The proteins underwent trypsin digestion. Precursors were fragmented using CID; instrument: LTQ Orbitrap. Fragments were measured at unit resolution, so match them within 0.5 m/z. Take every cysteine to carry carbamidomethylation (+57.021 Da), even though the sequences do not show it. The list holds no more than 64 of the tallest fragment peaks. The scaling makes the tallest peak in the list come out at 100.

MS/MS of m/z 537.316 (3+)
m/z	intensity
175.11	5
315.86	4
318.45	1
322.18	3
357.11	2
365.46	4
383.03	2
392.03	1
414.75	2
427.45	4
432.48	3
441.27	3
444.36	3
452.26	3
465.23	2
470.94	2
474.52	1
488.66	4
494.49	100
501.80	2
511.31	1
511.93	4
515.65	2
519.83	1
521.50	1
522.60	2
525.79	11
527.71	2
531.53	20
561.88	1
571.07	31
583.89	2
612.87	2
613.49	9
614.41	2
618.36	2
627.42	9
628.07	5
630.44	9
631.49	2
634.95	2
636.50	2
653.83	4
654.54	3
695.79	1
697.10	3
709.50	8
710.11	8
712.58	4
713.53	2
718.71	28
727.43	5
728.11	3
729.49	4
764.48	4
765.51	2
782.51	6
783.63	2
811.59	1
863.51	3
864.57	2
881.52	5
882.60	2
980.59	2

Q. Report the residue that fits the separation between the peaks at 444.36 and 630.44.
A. Delta = 186.08; match: tryptophan (W) (residue mass 186.08).

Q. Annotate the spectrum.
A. {"y1+ +R": 175.11, "y3+ +IR": 444.36, "y4+ +W": 630.44, "y4++": 315.86, "y5+ +V": 729.49, "y5++": 365.46, "y9++": 571.07, "y10++ +L": 627.42, "y12+++ +AR": 494.49, "b7+": 782.51, "b8+ +V": 881.52, "b8++": 441.27, "b9+ +V": 980.59, "b12++ +WIR": 718.71, "y4-NH3+": 613.49, "b4-H2O+": 452.26, "b7-H2O+": 764.48, "b8-H2O+": 863.51, "b12-H2O++": 709.50, "p-H2O+++": 531.53, "y4-NH3+ isotope": 614.41, "b7-H2O+ isotope": 765.51, "b7+ isotope": 783.63, "b8-H2O+ isotope": 864.57, "b8+ isotope": 882.60}

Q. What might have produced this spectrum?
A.
1. EARLPSQVVWIRR | 99%

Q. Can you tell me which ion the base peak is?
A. m/z 494.49 corresponds to y12+++, i.e. the last 12 residues (ARLPSQVVWIRR), charge 3+.

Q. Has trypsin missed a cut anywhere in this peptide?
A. Total missed: 2 (after R3 and R12).

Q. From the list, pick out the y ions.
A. y1, y3, y4, y5, y9, y10 and y12.